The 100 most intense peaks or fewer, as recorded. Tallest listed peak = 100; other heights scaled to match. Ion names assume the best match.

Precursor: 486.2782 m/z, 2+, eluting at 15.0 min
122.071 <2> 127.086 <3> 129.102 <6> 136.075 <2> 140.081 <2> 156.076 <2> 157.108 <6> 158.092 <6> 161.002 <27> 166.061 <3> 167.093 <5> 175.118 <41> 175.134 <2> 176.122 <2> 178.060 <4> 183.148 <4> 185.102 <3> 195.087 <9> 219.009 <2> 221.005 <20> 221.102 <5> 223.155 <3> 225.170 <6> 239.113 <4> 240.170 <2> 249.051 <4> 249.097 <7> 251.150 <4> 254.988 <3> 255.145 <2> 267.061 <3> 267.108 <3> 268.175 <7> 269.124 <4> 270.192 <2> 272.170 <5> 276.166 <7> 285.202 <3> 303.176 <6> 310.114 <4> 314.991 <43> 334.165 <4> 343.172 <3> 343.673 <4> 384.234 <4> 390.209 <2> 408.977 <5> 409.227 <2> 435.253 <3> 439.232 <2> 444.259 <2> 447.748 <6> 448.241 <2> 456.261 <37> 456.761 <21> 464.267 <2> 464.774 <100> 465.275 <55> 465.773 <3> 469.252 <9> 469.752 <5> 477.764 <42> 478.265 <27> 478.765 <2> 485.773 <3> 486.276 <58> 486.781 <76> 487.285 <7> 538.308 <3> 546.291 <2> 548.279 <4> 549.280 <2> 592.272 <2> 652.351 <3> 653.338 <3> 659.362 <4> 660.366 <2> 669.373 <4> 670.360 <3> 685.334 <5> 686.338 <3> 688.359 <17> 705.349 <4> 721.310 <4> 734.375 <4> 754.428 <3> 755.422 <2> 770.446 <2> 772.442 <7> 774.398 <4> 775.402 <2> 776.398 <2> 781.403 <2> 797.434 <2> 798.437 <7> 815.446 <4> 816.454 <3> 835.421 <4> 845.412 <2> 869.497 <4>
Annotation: 486.276 precursor++ | 477.764 precursor-NH3++ | 175.118 y1 | 478.265 precursor-NH3++ 13C | 158.092 y1-NH3 | 157.108 y1-H2O | 303.176 y2 | 685.334 y5-NH3 | 384.234 b3 | 815.446 y6 | 669.373 b5 | 686.338 y5-NH3 13C | 652.351 b5-NH3 | 816.454 y6 13C | 343.172 y5-NH3++ | 538.308 b4-NH3 | 797.434 b6 | 478.765 precursor-NH3++ 13C2 | 176.122 y1 13C | 270.192 b2
Interpretation: RINK[Carbamyl]NQR
P(correct): 85%
Runners-up: anything else - 15%
Molecular formula: C38H70N18O12; Theoretical neutral mass: 970.5421 Da; Mass error: -0.2 ppm; Backbone bonds with an ion: 5 of 6; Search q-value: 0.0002; Measured neutral mass: 970.542 Da; Stretches of unproven order: K4-N5

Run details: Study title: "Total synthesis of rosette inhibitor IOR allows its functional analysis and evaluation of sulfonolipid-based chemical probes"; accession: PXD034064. Digestion was done with trypsin.